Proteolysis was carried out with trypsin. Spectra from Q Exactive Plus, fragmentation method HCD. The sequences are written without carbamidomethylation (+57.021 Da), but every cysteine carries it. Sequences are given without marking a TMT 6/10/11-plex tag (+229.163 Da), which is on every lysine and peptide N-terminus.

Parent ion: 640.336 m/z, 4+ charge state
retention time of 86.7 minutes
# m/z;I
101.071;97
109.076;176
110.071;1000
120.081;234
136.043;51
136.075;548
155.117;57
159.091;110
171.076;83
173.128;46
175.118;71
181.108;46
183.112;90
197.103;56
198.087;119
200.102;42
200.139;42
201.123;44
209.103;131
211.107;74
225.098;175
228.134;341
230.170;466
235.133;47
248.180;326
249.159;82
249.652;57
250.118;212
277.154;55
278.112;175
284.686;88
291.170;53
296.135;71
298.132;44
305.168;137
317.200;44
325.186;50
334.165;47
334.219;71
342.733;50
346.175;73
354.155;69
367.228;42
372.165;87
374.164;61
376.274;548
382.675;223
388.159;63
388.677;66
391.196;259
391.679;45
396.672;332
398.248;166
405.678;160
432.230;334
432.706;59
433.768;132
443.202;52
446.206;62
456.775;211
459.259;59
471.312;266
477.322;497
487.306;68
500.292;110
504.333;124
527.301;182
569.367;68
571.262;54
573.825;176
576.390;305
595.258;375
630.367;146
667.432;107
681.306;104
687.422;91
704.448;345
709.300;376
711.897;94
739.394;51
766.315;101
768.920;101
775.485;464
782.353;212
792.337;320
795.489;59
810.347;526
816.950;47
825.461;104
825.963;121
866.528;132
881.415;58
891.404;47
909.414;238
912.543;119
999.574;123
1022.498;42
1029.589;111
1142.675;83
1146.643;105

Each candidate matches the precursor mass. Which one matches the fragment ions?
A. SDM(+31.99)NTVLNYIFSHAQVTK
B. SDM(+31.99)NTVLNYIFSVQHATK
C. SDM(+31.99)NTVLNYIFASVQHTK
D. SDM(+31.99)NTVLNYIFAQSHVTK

SDM(+31.99)NTVLNYIFSHAQVTK (A). b and y ions matched to peaks: 22 for A, 19 for B, 17 for C and 18 for D.

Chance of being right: 90%
Assignments: imm(Q) at 101.07, imm(H) at 110.07, imm(F) at 120.08, imm(Y) at 136.08, int TV-CO at 173.13, int HA-CO at 181.11, int TV-H2O at 183.11, int SH-CO at 197.10, int AQ at 200.10, int LN-CO at 200.14, int TV at 201.12, int HA at 209.10, int SH at 225.10, int LN at 228.13, tag ion at 230.17, int YI-CO at 249.16, int NY-CO at 250.12, int YI at 277.15, int NY at 278.11, int SHA at 296.14, b1 at 317.20, int FSH-H2O at 354.16, int FSH at 372.17, y1 at 376.27, int LNY at 391.20, b2 at 432.23, int FSHA at 443.20, y6++ at 456.78, y2 at 477.32, y7++ at 500.29, y8++ at 573.83, y3 at 576.39, b3 at 595.26, y9++ at 630.37, a4 at 681.31, y4-NH3 at 687.42, y4 at 704.45, b4 at 709.30, y10++ at 711.90, y11++ at 768.92, y5 at 775.49, a5 at 782.35, b5-H2O at 792.34, b5 at 810.35, y12-NH3++ at 816.95, y12++ at 825.46, y12++ M+1 at 825.96, a6 at 881.42, b6-H2O at 891.40, b6 at 909.41, y6 at 912.54, y7 at 999.57, b7 at 1022.50, y8 at 1146.64